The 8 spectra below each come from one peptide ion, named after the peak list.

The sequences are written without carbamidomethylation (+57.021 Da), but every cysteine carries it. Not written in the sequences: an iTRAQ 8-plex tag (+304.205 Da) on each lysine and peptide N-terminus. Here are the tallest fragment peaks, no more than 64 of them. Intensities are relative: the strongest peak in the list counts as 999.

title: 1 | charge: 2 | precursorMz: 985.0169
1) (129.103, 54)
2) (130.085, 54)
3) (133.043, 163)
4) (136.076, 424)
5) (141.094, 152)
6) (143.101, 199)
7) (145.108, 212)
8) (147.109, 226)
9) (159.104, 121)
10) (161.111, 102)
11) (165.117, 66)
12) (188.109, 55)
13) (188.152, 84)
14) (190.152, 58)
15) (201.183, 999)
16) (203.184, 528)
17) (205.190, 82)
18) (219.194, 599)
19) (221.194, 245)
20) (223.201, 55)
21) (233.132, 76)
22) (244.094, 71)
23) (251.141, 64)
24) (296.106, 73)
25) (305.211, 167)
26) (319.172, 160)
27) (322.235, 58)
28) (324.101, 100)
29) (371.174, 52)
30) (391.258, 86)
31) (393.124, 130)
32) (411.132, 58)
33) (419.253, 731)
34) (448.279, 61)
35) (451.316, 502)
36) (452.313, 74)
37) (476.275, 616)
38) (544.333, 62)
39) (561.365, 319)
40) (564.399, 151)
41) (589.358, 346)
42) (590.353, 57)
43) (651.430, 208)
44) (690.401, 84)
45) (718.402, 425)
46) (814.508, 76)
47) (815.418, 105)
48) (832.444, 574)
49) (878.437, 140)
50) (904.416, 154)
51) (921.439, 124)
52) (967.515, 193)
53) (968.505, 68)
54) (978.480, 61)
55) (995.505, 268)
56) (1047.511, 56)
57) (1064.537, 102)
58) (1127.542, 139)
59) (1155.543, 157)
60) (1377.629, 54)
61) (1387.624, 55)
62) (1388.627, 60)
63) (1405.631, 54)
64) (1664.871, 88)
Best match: NGLENYCYSLK
Confidence: 99%
Other possibilities: none close
Peak identities: y1 451.32 | y2 564.40 | y3 651.43 | b1 419.25 | b2 476.28 | b3 589.36 | b4 718.40 | b5 832.44 | b6 995.51 | b7 1155.54 | b9 1405.63 | b5-NH3 815.42 | b6-NH3 978.48 | b9-H2O 1387.62 | a1 391.26 | a2 448.28 | a3 561.37 | a4 690.40 | a6 967.52 | a7 1127.54 | a9 1377.63 | int EN 244.09 | int YC-CO 296.11 | int YC 324.10 | int CYS-H2O 393.12 | int CYS 411.13 | Imm-C(cam) 133.04 | Imm-Y 136.08 | cleaved tag 305.21 | b9-H2O iso1 1388.63

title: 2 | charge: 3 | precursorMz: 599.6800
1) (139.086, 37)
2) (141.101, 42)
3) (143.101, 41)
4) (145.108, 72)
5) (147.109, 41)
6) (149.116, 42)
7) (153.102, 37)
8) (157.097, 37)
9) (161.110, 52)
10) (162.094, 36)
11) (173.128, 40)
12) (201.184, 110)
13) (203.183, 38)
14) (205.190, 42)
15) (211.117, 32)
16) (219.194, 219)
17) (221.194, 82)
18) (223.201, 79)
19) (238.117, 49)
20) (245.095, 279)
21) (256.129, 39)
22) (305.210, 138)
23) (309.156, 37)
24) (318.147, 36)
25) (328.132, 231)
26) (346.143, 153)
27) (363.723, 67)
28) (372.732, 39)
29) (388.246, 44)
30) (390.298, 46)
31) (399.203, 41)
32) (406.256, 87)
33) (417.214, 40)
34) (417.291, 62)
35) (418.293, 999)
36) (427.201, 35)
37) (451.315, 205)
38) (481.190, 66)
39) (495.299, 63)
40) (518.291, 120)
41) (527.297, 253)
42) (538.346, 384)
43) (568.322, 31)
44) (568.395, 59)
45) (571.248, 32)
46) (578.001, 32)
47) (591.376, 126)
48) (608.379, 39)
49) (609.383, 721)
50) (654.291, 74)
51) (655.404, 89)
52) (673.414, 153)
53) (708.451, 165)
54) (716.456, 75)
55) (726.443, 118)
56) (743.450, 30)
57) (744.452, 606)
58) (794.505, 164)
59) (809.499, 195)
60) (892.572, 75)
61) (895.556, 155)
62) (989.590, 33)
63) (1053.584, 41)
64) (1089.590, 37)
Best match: LPGTAPM[+15.9949]TVASK
Confidence: 99%
Other possibilities: none close
Peak identities: y1 451.32 | y2 538.35 | y3 609.38 | y4 708.45 | y5 809.50 | y7 1053.58 | y7^2+ 527.30 | b1 418.29 | b4 673.41 | b5 744.45 | b8 1089.59 | y3-H2O 591.38 | y7-CH4SO 989.59 | y7-CH4SO^2+ 495.30 | y7-H2O^2+ 518.29 | b4-H2O 655.40 | b5-H2O 726.44 | a1 390.30 | a5 716.46 | int PGT-H2O 238.12 | int PM[+15.9949] 245.10 | int PGT 256.13 | int PM[+15.9949]T-H2O 328.13 | int PM[+15.9949]T 346.14 | int PGTAPM[+15.9949] 571.25 | cleaved tag 305.21

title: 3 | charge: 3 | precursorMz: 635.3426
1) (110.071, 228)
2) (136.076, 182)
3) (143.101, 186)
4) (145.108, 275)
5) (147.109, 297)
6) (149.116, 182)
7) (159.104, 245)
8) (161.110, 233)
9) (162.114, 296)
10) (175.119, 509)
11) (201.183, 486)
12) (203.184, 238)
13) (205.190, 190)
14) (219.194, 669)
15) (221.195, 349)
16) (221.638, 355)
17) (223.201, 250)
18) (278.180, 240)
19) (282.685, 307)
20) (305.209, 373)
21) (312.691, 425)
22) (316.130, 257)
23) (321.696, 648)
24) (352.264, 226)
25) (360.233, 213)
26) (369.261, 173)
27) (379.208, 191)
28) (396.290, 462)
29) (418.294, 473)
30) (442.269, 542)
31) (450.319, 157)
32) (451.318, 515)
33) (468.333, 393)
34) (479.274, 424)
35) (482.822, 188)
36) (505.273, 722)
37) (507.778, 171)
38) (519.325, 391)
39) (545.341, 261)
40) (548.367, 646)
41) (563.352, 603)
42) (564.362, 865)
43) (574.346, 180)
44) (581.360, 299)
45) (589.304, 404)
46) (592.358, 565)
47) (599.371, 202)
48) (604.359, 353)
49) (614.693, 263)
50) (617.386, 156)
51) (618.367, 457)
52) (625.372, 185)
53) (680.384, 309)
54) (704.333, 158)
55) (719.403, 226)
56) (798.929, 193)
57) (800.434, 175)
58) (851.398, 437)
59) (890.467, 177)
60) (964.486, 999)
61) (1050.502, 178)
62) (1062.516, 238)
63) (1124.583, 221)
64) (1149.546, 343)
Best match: HLSLSGDGNTLSVSGR
Confidence: 99%
Other possibilities: none close
Peak identities: y1 175.12 | y5 505.27 | y7 719.40 | y9 890.47 | y11 1062.52 | y12 1149.55 | b1 442.27 | b1^2+ 221.64 | b2^2+ 278.18 | b3^2+ 321.70 | b7^2+ 507.78 | b3-H2O^2+ 312.69 | Imm-H 110.07 | cleaved tag 305.21

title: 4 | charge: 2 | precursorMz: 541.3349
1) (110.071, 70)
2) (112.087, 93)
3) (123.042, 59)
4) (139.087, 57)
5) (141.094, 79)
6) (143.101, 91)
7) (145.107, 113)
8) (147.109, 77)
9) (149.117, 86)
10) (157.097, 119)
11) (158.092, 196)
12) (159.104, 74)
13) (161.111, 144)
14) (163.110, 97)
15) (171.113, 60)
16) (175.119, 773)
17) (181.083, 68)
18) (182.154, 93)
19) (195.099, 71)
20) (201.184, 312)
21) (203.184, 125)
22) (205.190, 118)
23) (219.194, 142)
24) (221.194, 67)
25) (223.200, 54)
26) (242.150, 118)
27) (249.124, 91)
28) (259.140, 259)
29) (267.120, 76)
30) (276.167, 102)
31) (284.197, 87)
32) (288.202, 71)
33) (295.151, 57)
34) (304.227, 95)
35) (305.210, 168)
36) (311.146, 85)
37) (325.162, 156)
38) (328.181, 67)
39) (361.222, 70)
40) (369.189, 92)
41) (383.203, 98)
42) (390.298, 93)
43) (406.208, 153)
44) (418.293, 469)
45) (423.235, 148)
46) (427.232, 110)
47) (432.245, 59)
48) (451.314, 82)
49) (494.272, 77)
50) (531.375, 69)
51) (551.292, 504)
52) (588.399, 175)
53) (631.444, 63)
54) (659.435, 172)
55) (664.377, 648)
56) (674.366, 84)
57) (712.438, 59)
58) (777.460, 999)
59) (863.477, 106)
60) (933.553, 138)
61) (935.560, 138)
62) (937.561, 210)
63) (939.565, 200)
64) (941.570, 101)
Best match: ILGAFTR
Confidence: 99%
Other possibilities: none close
Peak identities: y1 175.12 | y2 276.17 | y3 423.24 | y4 494.27 | y5 551.29 | y6 664.38 | b1 418.29 | b2 531.38 | b3 588.40 | b4 659.44 | y1-NH3 158.09 | y2-NH3 259.14 | y3-NH3 406.21 | a1 390.30 | a4 631.44 | int LGA 242.15 | Imm-R-NH3 112.09 | cleaved tag 305.21

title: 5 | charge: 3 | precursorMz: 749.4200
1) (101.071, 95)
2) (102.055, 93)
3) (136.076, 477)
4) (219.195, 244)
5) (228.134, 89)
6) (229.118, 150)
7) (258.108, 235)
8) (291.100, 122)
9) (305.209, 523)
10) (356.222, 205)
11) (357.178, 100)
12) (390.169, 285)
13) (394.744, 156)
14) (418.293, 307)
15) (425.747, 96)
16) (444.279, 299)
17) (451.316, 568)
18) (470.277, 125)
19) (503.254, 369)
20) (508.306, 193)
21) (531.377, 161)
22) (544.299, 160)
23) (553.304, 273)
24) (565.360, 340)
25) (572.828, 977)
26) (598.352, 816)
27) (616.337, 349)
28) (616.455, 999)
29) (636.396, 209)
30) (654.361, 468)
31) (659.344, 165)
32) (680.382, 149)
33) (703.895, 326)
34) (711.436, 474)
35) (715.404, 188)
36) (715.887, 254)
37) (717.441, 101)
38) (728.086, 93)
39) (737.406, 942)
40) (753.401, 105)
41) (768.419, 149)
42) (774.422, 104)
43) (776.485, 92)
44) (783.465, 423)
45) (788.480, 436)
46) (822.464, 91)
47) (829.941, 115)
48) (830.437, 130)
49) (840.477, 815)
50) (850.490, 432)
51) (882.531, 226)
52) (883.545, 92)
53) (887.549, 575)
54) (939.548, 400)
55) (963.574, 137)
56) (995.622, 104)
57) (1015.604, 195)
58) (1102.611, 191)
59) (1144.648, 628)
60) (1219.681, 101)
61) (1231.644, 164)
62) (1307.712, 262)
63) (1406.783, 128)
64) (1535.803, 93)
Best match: NCM[+15.9949]EIILLVEM[+15.9949]LK
Confidence: 85%
Other possibilities: another sequence or form (15%)
Peak identities: y1 451.32 | y3 711.44 | y3^2+ 356.22 | y4 840.48 | y5 939.55 | y5^2+ 470.28 | b8 1307.71 | b9 1406.78 | b10 1535.80 | y4-CH4SO 776.49 | y4-H2O 822.46 | prec-CH4SO^3+ 728.09 | Imm-E 102.06

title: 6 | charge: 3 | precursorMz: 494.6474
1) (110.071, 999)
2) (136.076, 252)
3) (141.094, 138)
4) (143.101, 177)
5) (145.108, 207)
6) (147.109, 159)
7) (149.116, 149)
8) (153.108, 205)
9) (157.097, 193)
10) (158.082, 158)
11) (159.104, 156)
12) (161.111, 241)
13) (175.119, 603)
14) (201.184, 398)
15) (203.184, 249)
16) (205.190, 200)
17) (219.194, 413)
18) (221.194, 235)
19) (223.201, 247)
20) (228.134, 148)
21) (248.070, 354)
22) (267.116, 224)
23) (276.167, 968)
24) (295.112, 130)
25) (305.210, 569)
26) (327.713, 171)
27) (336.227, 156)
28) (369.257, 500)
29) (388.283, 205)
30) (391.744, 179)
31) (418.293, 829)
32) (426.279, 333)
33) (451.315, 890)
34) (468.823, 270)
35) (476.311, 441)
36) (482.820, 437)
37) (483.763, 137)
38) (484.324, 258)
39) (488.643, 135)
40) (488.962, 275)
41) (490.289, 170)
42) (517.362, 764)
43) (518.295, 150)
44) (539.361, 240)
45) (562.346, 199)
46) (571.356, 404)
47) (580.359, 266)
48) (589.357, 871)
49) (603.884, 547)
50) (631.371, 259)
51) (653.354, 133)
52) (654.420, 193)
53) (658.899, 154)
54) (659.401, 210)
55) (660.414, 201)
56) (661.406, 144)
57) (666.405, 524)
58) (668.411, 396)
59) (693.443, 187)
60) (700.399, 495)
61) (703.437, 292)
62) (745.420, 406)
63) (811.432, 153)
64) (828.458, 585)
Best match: KNLIETR
Confidence: 99%
Other possibilities: none close
Peak identities: y1 175.12 | y2 276.17 | y4 518.30 | y5 631.37 | y6 745.42 | b1^2+ 369.26 | b2^2+ 426.28 | b3^2+ 482.82 | b4^2+ 539.36 | b5^2+ 603.88 | b6^2+ 654.42 | prec-H2O^3+ 488.64 | prec-NH3^3+ 488.96 | cleaved tag 305.21

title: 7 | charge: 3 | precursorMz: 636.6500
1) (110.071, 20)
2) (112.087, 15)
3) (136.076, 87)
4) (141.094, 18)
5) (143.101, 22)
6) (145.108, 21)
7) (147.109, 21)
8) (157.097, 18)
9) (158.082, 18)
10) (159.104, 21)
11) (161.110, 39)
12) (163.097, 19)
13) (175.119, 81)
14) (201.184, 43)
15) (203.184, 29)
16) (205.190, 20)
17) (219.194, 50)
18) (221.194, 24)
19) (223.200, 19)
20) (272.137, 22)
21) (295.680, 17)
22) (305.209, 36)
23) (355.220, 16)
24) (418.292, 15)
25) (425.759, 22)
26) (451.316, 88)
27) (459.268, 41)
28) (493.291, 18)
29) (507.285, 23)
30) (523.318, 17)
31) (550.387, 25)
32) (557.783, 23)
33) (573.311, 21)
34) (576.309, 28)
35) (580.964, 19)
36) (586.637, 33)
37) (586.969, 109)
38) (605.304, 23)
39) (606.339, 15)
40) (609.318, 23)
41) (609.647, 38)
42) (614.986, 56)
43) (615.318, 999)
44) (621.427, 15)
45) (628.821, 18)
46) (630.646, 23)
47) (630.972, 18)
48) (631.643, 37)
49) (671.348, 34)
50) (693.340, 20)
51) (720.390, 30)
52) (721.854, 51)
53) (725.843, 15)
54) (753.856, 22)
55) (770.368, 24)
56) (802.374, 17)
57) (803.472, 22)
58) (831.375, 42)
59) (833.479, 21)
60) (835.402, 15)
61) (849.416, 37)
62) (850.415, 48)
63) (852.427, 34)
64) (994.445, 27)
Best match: ERFLYCM[+15.9949]EGINR
Confidence: 90%
Other possibilities: none close
Peak identities: y1 175.12 | y4 459.27 | b2^2+ 295.68 | b4^2+ 425.76 | b5^2+ 507.29 | b9^2+ 753.86 | y2-NH3 272.14 | y6-CH4SO 671.35 | y7-CH4SO 831.38 | y8-CH4SO 994.45 | b4-NH3 833.48 | prec-CH4SO^3+ 615.32 | prec-H2O^3+ 630.65 | prec-NH3^3+ 630.97 | Imm-R-NH3 112.09 | Imm-Y 136.08

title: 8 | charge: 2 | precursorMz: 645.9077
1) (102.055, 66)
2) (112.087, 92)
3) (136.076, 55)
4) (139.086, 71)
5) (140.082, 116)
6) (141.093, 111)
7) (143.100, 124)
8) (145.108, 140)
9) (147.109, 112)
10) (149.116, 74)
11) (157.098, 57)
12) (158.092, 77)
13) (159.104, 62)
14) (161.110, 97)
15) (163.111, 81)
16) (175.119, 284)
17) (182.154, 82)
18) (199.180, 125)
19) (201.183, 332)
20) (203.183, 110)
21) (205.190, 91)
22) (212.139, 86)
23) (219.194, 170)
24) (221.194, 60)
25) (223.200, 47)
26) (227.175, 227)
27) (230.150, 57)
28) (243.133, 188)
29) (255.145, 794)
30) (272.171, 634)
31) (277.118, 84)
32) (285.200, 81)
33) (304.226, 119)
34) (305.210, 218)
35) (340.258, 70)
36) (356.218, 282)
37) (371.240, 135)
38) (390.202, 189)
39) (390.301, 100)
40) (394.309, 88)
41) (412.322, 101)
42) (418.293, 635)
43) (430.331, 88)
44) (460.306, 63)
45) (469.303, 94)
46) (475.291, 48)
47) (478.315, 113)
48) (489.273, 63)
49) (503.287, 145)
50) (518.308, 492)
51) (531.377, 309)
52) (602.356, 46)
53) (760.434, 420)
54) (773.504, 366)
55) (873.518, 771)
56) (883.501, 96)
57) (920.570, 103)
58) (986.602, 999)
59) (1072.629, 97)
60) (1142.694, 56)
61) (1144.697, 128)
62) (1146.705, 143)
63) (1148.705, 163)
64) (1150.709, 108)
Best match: ILLEFVPR
Confidence: 99%
Other possibilities: none close
Peak identities: y1 175.12 | y2 272.17 | y3 371.24 | y4 518.31 | y6 760.43 | y7 873.52 | b1 418.29 | b2 531.38 | b4 773.50 | b5 920.57 | y1-NH3 158.09 | y2-NH3 255.15 | a1 390.30 | int LL-CO 199.18 | int LL 227.18 | int LE 243.13 | int EF 277.12 | int LLE 356.22 | int LEF 390.20 | int LEFV 489.27 | int LLEF 503.29 | Imm-E 102.06 | Imm-R-NH3 112.09 | cleaved tag 305.21

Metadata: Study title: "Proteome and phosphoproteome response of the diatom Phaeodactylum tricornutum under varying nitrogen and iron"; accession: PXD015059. This sample is of Phaeodactylum tricornutum origin. The protein sample was treated with trypsin for digestion. Spectra from LTQ Orbitrap Velos.